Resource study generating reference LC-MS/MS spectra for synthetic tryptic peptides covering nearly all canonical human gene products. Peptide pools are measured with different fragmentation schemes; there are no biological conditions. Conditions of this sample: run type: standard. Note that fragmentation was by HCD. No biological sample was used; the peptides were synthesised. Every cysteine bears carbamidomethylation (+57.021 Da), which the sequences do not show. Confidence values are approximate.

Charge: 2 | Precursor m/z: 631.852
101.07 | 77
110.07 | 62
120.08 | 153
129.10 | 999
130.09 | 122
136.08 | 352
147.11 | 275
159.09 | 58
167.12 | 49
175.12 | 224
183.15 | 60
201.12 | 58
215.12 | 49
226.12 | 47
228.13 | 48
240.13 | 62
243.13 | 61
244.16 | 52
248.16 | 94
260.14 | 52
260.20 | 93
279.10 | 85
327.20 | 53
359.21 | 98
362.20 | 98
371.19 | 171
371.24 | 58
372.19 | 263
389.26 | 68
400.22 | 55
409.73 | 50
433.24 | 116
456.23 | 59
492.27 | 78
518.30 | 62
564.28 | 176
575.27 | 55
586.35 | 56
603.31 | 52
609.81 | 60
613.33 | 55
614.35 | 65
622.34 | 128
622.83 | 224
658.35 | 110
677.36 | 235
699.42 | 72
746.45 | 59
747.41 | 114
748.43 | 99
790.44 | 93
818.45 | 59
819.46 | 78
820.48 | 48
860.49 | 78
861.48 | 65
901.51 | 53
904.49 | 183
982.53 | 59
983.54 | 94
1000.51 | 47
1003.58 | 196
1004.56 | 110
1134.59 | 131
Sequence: KMVNILMANTK 0.99
Modifications: none
Elemental formula: C54H99N15O15S2
Monoisotopic mass: 1261.6886 Da
Share of listed intensity explained: 43%
Precursor neutral mass: 1261.689 Da
Matched peaks: {"y1-H2O": 129.10, "y1-NH3": 130.09, "y1": 147.11, "y2": 248.16, "b2": 260.14, "internal VNI": 327.20, "b3": 359.21, "y3": 362.20, "y4": 433.24, "b4-NH3": 456.23, "y5": 564.28, "parent-H2O++": 622.83, "y6": 677.36, "b6": 699.42, "y7": 790.44, "b8": 901.51, "y8": 904.49, "y10": 1134.59}